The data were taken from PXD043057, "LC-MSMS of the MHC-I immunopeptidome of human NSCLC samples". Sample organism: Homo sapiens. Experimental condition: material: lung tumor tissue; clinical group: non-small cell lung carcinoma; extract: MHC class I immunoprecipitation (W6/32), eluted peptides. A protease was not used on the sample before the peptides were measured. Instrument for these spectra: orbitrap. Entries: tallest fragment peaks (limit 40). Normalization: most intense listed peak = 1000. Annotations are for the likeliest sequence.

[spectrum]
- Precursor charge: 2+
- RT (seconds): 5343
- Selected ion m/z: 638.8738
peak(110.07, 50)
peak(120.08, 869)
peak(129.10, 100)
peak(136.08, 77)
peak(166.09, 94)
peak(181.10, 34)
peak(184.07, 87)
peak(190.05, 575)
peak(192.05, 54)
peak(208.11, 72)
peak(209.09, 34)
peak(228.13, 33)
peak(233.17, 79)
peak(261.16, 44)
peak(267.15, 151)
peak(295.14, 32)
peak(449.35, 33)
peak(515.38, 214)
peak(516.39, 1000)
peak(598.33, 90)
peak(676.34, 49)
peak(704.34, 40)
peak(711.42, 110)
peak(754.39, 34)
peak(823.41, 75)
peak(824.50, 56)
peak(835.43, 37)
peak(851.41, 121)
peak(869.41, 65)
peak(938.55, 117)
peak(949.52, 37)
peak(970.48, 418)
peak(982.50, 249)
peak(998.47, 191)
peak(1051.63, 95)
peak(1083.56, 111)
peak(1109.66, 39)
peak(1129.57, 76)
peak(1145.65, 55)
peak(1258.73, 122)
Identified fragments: y(4) (598.33), y(5) (711.42), y(6) (824.50), y(7) (938.55), y(8) (1051.63), b(9) (1145.65), b(2)-H2O (208.11), b(2)-NH3 (209.09), imm. F (120.08), imm. Y (136.08)
Top candidate: QPINLIFRYL, probability 99%
Molecular formula: C62H97N15O14; Theoretical neutral mass: 1275.7339 Da; Precursor mass error: -0.7 ppm; Intensity explained: 27%; Bonds covered: 6 of 9; Protein: Small nuclear ribonucleoprotein E (SNRPE, P62304); Protein positions: 16-25; Precursor neutral mass: 1275.733 Da
Apparently also in the isolation window: FFIDRDGFLF (2+, m/z 638.82): y(1) (166.09), b(2) (295.14), y(6) (754.39), b(7) (851.41), y(7) (869.41), y(8) (982.50), b(8) (998.47), y(9) (1129.57)